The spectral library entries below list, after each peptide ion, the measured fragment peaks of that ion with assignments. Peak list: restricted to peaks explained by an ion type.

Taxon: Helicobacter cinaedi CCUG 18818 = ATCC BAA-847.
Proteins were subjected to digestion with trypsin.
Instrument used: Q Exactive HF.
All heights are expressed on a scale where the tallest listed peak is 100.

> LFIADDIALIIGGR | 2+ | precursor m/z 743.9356
120.08:44% "immonium F"
157.13:7% "int. IA-CO"
175.12:7% "y1+"
185.13:7% "int. IA"
233.16:82% "a2+"
261.16:86% "b2+"
289.16:21% "y3+"
374.25:15% "b3+"
402.25:21% "y4+"
415.18:16% "int. IADD"
515.33:21% "y5+"
628.41:18% "y6+"
675.33:7% "b6+"
699.45:55% "y7+"
812.54:32% "y8+"
927.56:36% "y9+"
1042.59:53% "y10+"
1113.63:100% "y11+"
1226.71:49% "y12+"
Posterior probability: 99%

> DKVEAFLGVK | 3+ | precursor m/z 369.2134
120.08:100% "immonium F"
129.10:71% "y1-H2O+"
130.09:45% "y1-NH3+"
147.11:86% "y1+"
226.12:10% "b2-H2O+"
228.17:10% "y2-H2O+"
244.13:8% "b2+"
246.18:10% "y2+"
303.20:59% "y3+"
318.18:6% "int. FLG"
325.19:9% "b3-H2O+"
343.20:23% "b3+"
416.29:44% "y4+"
543.28:18% "b5+"
563.36:11% "y5+"
690.35:8% "b6+"
Posterior probability: 99%